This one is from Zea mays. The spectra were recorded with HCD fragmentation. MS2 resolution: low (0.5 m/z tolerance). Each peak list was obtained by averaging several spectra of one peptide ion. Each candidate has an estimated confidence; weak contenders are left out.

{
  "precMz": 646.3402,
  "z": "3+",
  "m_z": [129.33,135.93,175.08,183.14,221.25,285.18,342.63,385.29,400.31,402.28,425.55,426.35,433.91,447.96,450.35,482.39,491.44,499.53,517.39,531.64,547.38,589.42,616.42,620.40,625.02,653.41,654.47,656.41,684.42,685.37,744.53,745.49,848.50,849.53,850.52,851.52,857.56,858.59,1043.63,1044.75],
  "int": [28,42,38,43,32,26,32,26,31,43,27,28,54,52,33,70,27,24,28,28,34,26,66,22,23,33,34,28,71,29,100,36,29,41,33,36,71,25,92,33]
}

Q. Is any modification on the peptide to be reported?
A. Reportable modification: yes; oxidation on M1.

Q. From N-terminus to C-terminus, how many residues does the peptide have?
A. Length: 16 residues.

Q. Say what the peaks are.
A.
* 175.08 = y1 +R
* 402.28 = y3 +NL
* 517.39 = y4 +D
* 616.42 = y5 +V
* 744.53 = y6 +Q
* 857.56 = y7 +I
* 1043.63 = y9 +SV
* 285.18 = b2 +M[Oxidation]H
* 547.38 = b4 +YV
* 684.42 = b5 +H
* 342.63 = b5 2+
* 447.96 = b7 2+ +PL
* 491.44 = b8 2+ +S
* 385.29 = y3-NH3
* 656.41 = a5
* 135.93 = immonium Y
* 685.37 = b5 M+1
* 858.59 = y7 M+1
* 1044.75 = y9 M+1

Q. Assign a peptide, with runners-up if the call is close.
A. M[Oxidation]HYVHPLSVIQVDNLR
Match probability: 99%

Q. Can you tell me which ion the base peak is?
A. What appears at m/z 744.53 is y6, namely the last 6 residues (QVDNLR), charge 1+.